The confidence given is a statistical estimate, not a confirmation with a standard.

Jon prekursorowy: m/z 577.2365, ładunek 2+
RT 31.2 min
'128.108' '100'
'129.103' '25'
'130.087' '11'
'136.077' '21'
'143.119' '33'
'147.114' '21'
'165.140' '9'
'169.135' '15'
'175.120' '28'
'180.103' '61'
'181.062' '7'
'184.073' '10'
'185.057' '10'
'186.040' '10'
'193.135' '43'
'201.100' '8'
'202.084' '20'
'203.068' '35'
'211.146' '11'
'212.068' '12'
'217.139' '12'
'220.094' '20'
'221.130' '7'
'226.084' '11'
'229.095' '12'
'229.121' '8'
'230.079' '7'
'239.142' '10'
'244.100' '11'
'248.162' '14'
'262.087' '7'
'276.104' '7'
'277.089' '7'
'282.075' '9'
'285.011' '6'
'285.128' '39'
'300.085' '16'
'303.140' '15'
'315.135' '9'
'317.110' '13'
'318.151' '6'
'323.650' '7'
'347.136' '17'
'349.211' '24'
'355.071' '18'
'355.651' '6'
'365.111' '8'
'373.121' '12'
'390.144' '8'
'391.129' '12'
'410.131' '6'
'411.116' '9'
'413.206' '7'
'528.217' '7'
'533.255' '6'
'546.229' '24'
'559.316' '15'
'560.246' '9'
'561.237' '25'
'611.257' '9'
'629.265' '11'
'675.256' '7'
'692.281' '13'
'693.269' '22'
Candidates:
* [Carbamidomethyl]-LM[Oxidation]ENMQNNS: more likely than not, 80%
Precursor neutral mass: 1152.458 Da
Interpreted peaks:
'128.108' '100' "n/a"
'129.103' '25' "n/a"
'130.087' '11' "n/a"
'136.077' '21' "n/a"
'143.119' '33' "a1"
'147.114' '21' "n/a"
'165.140' '9' "n/a"
'169.135' '15' "n/a"
'175.120' '28' "n/a"
'180.103' '61' "n/a"
'181.062' '7' "n/a"
'184.073' '10' "n/a"
'185.057' '10' "n/a"
'186.040' '10' "n/a"
'193.135' '43' "n/a"
'201.100' '8' "n/a"
'202.084' '20' "y2-18"
'203.068' '35' "y2-17"
'211.146' '11' "n/a"
'212.068' '12' "n/a"
'217.139' '12' "n/a"
'220.094' '20' "y2"
'221.130' '7' "n/a"
'226.084' '11' "n/a"
'229.095' '12' "n/a"
'229.121' '8' "n/a"
'230.079' '7' "n/a"
'239.142' '10' "n/a"
'244.100' '11' "n/a"
'248.162' '14' "n/a"
'262.087' '7' "n/a"
'276.104' '7' "n/a"
'277.089' '7' "n/a"
'282.075' '9' "n/a"
'285.011' '6' "n/a"
'285.128' '39' "n/a"
'300.085' '16' "n/a"
'303.140' '15' "n/a"
'315.135' '9' "n/a"
'317.110' '13' "y3-17"
'318.151' '6' "b2"
'323.650' '7' "n/a"
'347.136' '17' "n/a"
'349.211' '24' "n/a"
'355.071' '18' "n/a"
'355.651' '6' "n/a"
'365.111' '8' "n/a"
'373.121' '12' "n/a"
'390.144' '8' "n/a"
'391.129' '12' "n/a"
'410.131' '6' "n/a"
'411.116' '9' "n/a"
'413.206' '7' "n/a"
'528.217' '7' "n/a"
'533.255' '6' "n/a"
'546.229' '24' "n/a"
'559.316' '15' "n/a"
'560.246' '9' "n/a"
'561.237' '25' "b4"
'611.257' '9' "n/a"
'629.265' '11' "n/a"
'675.256' '7' "b5-17"
'692.281' '13' "b5"
'693.269' '22' "n/a"

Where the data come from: The origin of the sample is Bombyx mori. Sample details: material: whole animal; time: egg, freshly laid (white); stage: egg. The digesting enzyme was trypsin. The instrument was Orbitrap Exploris 480, and the fragmentation method was HCD.